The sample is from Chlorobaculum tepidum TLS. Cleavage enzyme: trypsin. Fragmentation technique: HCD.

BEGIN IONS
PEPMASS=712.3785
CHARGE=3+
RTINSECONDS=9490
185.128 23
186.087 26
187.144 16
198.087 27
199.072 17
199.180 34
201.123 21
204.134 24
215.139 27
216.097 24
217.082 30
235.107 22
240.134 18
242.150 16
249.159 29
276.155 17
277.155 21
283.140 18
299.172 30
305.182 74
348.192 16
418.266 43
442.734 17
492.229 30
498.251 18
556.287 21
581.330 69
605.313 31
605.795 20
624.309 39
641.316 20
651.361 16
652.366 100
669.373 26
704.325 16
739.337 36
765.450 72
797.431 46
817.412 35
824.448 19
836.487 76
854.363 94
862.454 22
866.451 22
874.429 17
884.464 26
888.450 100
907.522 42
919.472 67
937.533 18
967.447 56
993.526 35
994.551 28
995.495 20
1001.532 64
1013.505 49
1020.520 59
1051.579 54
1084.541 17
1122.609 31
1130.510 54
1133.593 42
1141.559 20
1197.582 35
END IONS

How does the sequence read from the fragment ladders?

The precursor at m/z 712.3785 with charge 3+ has a neutral mass of 2134.114 Da.

y ladder, starting at 19.018 for water plus a proton, read from the C-terminus:
y2 204.134: +185.116 = a gap that fits G + K (order open)
y3 305.182: +101.048 = T
y4 418.266: +113.084 = L/I
y5 581.330: +163.064 = Y
y6 652.366: +71.036 = A
y7 765.450: +113.084 = L/I
y8 836.487: +71.037 = A
y9 907.522: +71.035 = A
y10 994.551: +87.029 = S
y11 1051.579: +57.028 = G
y12 1122.609: +71.030 = A
The whole peptide (MH+) lies 1012.51 above the last y ion, matching residues left unassigned

The b-ion series, read from the N-terminus, with a start of 1.007 (one proton):
b(n) 556.287: +555.280 = residues left unassigned
b(n) 669.373: +113.086 = L/I
b(n) 797.431: +128.058 = Q
b(n) 884.464: +87.033 = S
b(n) 1013.505: +129.041 = E
b(n) 1084.541: +71.036 = A
b(n) 1141.559: +57.018 = G

What the steps support is {555.280}LQSEAGSAALAYLT{185.116}; they leave the rest open. Each L may be isoleucine.

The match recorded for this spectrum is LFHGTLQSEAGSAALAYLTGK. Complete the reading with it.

- LFHGT: calculated 555.281, observed 555.280
- GK: calculated 185.116, observed 185.116
Whole peptide: calculated 2134.106 Da, measured 2134.114.

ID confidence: 0.99
Peak labels: AL internal = 185.128 | TL-CO internal = 187.144 | QS-H2O internal = 198.087 | SE-H2O internal = 199.072 | y4-NH3(2+) = 201.123 | y2 = 204.134 | TL internal = 215.139 | QS internal = 216.097 | SE internal = 217.082 | AY internal = 235.107 | LQ internal = 242.150 | YL-CO internal = 249.159 | YL internal = 277.155 | y3 = 305.182 | LAY internal = 348.192 | y4 = 418.266 | b8(2+) = 442.734 | b9-H2O(2+) = 498.251 | b5 = 556.287 | y5 = 581.330 | b12-H2O(2+) = 605.795 | b13-H2O(2+) = 641.316 | b6-H2O = 651.361 | y6 = 652.366 | b6 = 669.373 | y7 = 765.450 | b7 = 797.431 | y8 = 836.487 | b8-H2O = 866.451 | b8 = 884.464 | y9 = 907.522 | y10 = 994.551 | b9-H2O = 995.495 | b9 = 1013.505 | y11 = 1051.579 | b10 = 1084.541 | y12 = 1122.609 | b11 = 1141.559
Likely also present: KAM(+15.99)LEDIAILTGGTVISEEK/3 at m/z 712.05, with y2 = 276.155 | y4 = 492.229 | y5 = 605.313 | b6 = 704.325 | b7 = 817.412 | y8 = 862.454 | b8 = 888.450 | y9 = 919.472 | b9 = 1001.532 | y10 = 1020.520